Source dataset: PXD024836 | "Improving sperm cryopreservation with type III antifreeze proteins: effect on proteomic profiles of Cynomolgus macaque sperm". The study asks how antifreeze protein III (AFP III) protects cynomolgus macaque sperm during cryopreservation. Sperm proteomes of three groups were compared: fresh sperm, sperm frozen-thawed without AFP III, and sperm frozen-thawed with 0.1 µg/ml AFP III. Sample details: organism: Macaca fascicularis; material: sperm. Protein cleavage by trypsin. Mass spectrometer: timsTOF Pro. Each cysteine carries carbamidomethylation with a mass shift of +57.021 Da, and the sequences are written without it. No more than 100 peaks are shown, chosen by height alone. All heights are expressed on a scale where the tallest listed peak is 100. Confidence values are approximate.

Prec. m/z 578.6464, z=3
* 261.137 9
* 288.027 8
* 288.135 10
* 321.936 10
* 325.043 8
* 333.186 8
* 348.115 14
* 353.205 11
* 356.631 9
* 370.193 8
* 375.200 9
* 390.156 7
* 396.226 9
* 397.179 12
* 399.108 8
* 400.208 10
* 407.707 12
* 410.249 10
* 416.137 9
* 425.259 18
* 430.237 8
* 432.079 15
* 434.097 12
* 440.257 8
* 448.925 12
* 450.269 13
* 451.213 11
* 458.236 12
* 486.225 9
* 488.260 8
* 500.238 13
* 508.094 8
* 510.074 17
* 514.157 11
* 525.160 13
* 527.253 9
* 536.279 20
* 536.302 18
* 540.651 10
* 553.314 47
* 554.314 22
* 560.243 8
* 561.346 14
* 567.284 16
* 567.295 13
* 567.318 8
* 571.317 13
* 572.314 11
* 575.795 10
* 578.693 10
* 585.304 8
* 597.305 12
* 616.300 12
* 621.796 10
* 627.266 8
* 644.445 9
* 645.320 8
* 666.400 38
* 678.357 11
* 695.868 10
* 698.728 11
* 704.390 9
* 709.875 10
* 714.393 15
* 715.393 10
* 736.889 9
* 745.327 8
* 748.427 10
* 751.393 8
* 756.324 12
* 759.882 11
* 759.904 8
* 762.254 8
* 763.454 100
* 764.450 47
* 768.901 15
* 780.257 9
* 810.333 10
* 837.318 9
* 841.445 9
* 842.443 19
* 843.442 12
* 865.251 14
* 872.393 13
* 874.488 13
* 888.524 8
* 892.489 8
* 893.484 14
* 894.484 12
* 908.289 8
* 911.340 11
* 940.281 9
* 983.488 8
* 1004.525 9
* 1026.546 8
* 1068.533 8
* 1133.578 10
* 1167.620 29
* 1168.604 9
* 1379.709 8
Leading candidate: VVWT(-18.01)VFQEPIQLHR
Confidence: more likely than not
Also possible: none
Observed mass: 1732.917 Da
Fragment assignments: y6 = 763.454; y6 iso1 = 764.450; y4 = 553.314; y5 = 666.400; y9 = 1167.620; y4 iso1 = 554.314; y4-NH3 = 536.279; b7 = 842.443; y3 = 425.259; b6 = 714.393; y7-H2O = 874.488; b7 iso1 = 843.442; internal T(-18.01)VFQ = 458.236; b6 iso1 = 715.393; y9-NH3^2 = 575.795; internal VFQ = 375.200; y7 = 892.489; y12-NH3^2 = 759.904; b9 = 1068.533; b5 = 567.318